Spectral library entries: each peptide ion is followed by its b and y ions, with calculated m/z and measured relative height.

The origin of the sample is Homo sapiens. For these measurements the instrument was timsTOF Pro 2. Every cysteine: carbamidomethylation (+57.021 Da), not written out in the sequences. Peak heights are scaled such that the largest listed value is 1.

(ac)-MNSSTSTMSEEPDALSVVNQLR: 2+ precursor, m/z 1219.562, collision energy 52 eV
375.1333 0.74 (b3+); 416.2616 0.40 (y3+); 462.1653 0.95 (b4+); 530.3045 0.76 (y4+); 563.2130 0.62 (b5+); 629.3729 1.00 (y5+)
650.2450 0.41 (b6+); 728.4413 0.68 (y6+); 815.4734 0.85 (y7+); 882.3332 0.74 (b8+); 928.5574 0.83 (y8+); 969.3652 0.54 (b9+)
999.5945 0.51 (y9+); 1098.4078 0.37 (b10+); 1211.6743 0.46 (y11+); 1227.4504 0.46 (b11+); 1340.7168 0.83 (y12+); 1469.7594 0.37 (y13+)
1510.5673 0.23 (b14+); 1556.7915 0.58 (y14+); 1687.8319 0.67 (y15+)

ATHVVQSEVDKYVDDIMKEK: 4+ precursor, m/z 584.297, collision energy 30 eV
268.1490 0.61 (y4++); 276.1554 0.40 (y2+); 310.1510 0.26 (b3+); 362.1928 0.29 (b7++); 404.2504 0.20 (y3+); 409.2194 1.00 (b4+)
426.7141 0.44 (b8++); 439.7180 0.34 (y7++); 489.2522 0.33 (y8++); 508.2878 0.62 (b5+); 533.7618 0.41 (b10++); 535.2908 0.37 (y4+)
570.7839 0.09 (y9++); 634.8314 0.41 (y10++); 636.3464 0.24 (b6+); 648.3749 0.18 (y5+); 679.3409 0.31 (b12++); 692.3448 0.37 (y11++)
723.3784 0.13 (b7+); 728.8752 0.27 (b13++); 741.8791 0.22 (y12++); 763.4019 0.30 (y6+); 786.3887 0.37 (b14++); 806.4004 0.25 (y13++)
843.9021 0.39 (b15++); 849.9164 0.28 (y14++); 852.4210 0.21 (b8+); 878.4288 0.35 (y7+); 913.9457 0.33 (y15++); 951.4894 0.18 (b9+)
963.4799 0.49 (y16++); 977.4972 0.20 (y8+); 1013.0141 0.27 (y17++); 1066.5164 0.07 (b10+); 1140.5605 0.18 (y9+)

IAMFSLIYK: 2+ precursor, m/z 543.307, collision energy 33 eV
423.2602 0.88 (y3+); 623.3763 0.67 (y5+); 663.3535 0.73 (b6+); 770.4447 1.00 (y6+); 776.4375 0.99 (b7+); 901.4852 0.51 (y7+)
972.5223 0.12 (y8+)

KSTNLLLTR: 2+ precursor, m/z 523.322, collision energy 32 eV
276.1666 0.91 (y2+); 389.2507 0.70 (y3+); 502.3347 0.80 (y4+); 615.4188 0.98 (y5+); 729.4617 1.00 (y6+); 830.5094 0.63 (y7+)
917.5414 0.87 (y8+)

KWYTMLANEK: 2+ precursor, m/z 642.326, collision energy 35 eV
461.2354 1.00 (y4+); 579.2925 0.50 (b4+); 705.3600 0.53 (y6+); 806.4077 0.85 (y7+); 969.4710 0.62 (y8+); 1155.5503 0.64 (y9+)

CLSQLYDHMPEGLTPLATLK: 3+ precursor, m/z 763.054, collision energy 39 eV
274.1220 1.00 (b2+); 321.7129 0.50 (y6++); 361.1540 0.29 (b3+); 361.2445 0.51 (y3+); 372.2367 0.41 (y7++); 432.2816 0.60 (y4+)
489.2126 0.24 (b4+); 509.2266 0.46 (b8++); 570.3372 0.53 (y11++); 574.7468 0.39 (b9++); 602.2966 0.51 (b5+); 635.8574 0.38 (y12++)
642.4185 0.95 (y6+); 687.7945 0.32 (b11++); 704.3868 0.29 (y13++); 716.3052 0.31 (b12++); 743.4662 0.69 (y7+); 761.9003 0.33 (y14++)
765.3600 0.30 (b6+); 823.3711 0.26 (b14++); 843.4320 0.31 (y15++); 856.5502 0.37 (y8+); 880.3869 0.29 (b7+); 899.9741 0.18 (y16++)
913.5717 0.54 (y9+); 928.4395 0.31 (b16++); 964.0033 0.33 (y17++); 1007.5193 0.84 (y18++); 1017.4459 0.41 (b8+); 1042.6143 0.27 (y10+)
1064.0614 0.38 (y19++); 1139.6670 0.35 (y11+); 1148.4863 0.25 (b9+); 1270.7075 0.15 (y12+); 1431.6031 0.15 (b12+); 1522.7933 0.19 (y14+)

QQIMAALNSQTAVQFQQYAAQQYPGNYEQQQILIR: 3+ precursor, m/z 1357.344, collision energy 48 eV
401.2871 0.75 (y3+); 514.3712 0.51 (y4+); 642.4297 0.28 (y5+); 756.4073 0.14 (b7+); 770.4883 0.33 (y6+); 811.4203 0.85 (y13++)
939.4789 1.00 (y15++); 1186.5885 0.68 (b11+); 1357.6697 0.43 (y22++); 1458.7699 0.29 (y12+)

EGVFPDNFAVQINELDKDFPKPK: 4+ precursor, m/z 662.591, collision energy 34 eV
244.1656 0.60 (y2+); 286.1397 0.49 (b3+); 308.6945 0.03 (y5++); 433.2082 0.27 (b4+); 469.3133 0.34 (y4+); 530.2609 0.09 (b5+)
544.3110 0.44 (y9++); 608.8323 0.34 (y10++); 616.3817 0.19 (y5+); 665.8537 0.73 (y11++); 722.3958 0.20 (y12++); 731.4086 0.18 (y6+)
759.3308 0.36 (b7+); 786.4250 0.28 (y13++); 835.9592 1.00 (y14++); 859.5036 0.47 (y7+); 871.4778 0.24 (y15++); 906.3992 0.29 (b8+)
945.0120 0.19 (y16++); 974.5306 0.23 (y8+); 977.4363 0.39 (b9+); 1087.6146 0.17 (y9+); 1181.6075 0.14 (y20++); 1216.6572 0.26 (y10+)
1330.7002 0.13 (y11+)

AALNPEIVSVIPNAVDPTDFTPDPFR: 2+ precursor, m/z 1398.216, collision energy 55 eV
143.0815 0.07 (b2+); 370.2085 0.88 (b4+); 419.2401 0.72 (y3+); 596.3038 0.69 (b6+); 631.3198 0.47 (y5+); 709.3879 0.55 (b7+)
732.3675 0.92 (y6+); 808.4564 0.96 (b8+); 895.4883 0.38 (b9+); 994.5568 0.90 (b10+); 1107.6409 1.00 (b11+); 1192.5634 0.09 (y10+)
1204.6936 0.07 (b12+); 1307.5902 0.60 (y11+); 1389.7737 0.39 (b14+); 1488.8420 0.36 (b15+); 1591.7388 0.19 (y14+); 1688.7915 0.53 (y15+)

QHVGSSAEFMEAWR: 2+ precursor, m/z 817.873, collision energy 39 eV
266.1248 0.66 (b2+); 365.1932 0.38 (b3+); 422.2146 0.30 (b4+); 432.2354 0.47 (y3+); 509.2467 0.25 (b5+); 561.2780 0.59 (y4+)
667.3158 0.46 (b7+); 692.3185 0.39 (y5+); 839.3868 0.24 (y6+); 968.4294 0.41 (y7+); 1039.4666 0.45 (y8+); 1074.4673 0.19 (b10+)
1126.4987 0.26 (y9+); 1213.5306 0.12 (y10+); 1270.5521 0.13 (y11+); 1369.6205 1.00 (y12+)

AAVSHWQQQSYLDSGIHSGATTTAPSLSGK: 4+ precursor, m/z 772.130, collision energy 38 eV
404.2504 0.81 (y4+); 454.7223 0.41 (b8++); 466.2408 0.21 (b5+); 491.2824 0.16 (y5+); 518.7516 0.68 (b9++); 562.2676 0.47 (b10++)
588.3351 0.58 (y6+); 657.8361 0.43 (y14++); 659.3723 0.18 (y7+); 742.8888 0.55 (y16++); 760.4199 0.68 (y8+); 780.3787 0.61 (b7+)
786.4048 0.58 (y17++); 801.3708 0.46 (b14++); 843.9183 1.00 (y18++); 861.4677 0.33 (y9+); 900.4603 0.49 (y19++); 908.4373 0.57 (b8+)
962.5153 0.25 (y10+); 981.9920 0.54 (y20++); 1025.5081 0.26 (y21++); 1033.5524 0.20 (y11+); 1036.4958 0.32 (b9+); 1089.5374 0.72 (y22++)
1090.5739 0.55 (y12+); 1123.5280 0.39 (b10+); 1163.5460 0.46 (b22++); 1177.6060 0.36 (y13+)

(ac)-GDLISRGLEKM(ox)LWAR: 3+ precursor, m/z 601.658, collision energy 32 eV
556.3090 0.88 (b10++); 638.3531 0.99 (y10++); 681.8692 0.93 (y11++); 692.3549 0.71 (y5+); 738.4112 1.00 (y12++); 794.9532 0.79 (y13++)
852.4667 0.40 (y14++)

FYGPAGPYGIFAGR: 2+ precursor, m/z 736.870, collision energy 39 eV
303.1775 0.23 (y3+); 311.1390 0.21 (b2+); 368.1605 0.31 (b3+); 450.2459 0.23 (y4+); 465.2133 0.08 (b4+); 536.2504 0.21 (b5+)
563.3300 0.12 (y5+); 593.2719 0.31 (b6+); 620.3515 0.39 (y6+); 690.3246 0.06 (b7+); 783.4148 0.11 (y7+); 853.3879 0.07 (b8+)
880.4676 0.62 (y8+); 910.4094 0.12 (b9+); 937.4890 1.00 (y9+); 1008.5261 0.40 (y10+); 1023.4935 0.02 (b10+); 1105.5789 0.23 (y11+)
1162.6003 0.27 (y12+); 1241.5990 0.10 (b12+); 1325.6637 0.03 (y13+)

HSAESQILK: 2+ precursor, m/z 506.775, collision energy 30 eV
296.1353 0.74 (b3+); 425.1779 0.95 (b4+); 512.2100 0.43 (b5+); 588.3715 0.63 (y5+); 640.2686 0.94 (b6+); 717.4141 0.16 (y6+)
753.3526 1.00 (b7+); 788.4512 0.79 (y7+); 866.4366 0.53 (b8+); 875.4833 0.44 (y8+)